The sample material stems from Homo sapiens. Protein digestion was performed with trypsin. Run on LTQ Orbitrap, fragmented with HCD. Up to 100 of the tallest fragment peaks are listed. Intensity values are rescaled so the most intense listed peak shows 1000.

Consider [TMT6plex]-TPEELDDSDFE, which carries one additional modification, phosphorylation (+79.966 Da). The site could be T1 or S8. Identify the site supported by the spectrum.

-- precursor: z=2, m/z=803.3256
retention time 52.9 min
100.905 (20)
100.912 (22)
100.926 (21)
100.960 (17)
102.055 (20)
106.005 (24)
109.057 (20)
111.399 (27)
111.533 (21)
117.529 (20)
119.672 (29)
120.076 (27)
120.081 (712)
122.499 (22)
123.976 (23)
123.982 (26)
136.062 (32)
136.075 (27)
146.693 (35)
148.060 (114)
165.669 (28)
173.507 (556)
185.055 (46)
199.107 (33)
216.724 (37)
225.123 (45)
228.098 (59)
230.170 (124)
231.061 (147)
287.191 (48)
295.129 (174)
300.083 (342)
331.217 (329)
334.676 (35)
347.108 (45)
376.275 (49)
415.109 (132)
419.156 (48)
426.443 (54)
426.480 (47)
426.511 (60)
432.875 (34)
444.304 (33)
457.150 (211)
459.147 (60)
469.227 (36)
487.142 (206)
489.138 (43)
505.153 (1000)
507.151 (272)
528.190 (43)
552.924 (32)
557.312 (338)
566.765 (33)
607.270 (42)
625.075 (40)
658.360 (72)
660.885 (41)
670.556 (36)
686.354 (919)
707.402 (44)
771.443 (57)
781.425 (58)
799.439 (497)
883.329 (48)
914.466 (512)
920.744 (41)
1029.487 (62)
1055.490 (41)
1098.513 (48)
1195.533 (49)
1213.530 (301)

Agreement with b4 at 686.354, b5 at 799.439 and b6 at 914.466 is found for S8 but not for T1. Result: site S8, [TMT6plex]-TPEELDDS[Phospho]DFE.

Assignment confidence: 99%
Interpreted peaks:
* 148.060 = y1
* 295.129 = y2
* 331.217 = b1
* 557.312 = b3
* 686.354 = b4
* 799.439 = b5
* 914.466 = b6
* 1029.487 = b7
* 781.425 = b5-H2O
* 1098.513 = b8-H3PO4
* 1213.530 = b9-H3PO4
* 658.360 = a4
* 771.443 = a5
* 231.061 = internal DD
* 469.227 = internal PEEL
* 102.055 = Imm-E
* 120.081 = Imm-F
* 230.170 = cleaved tag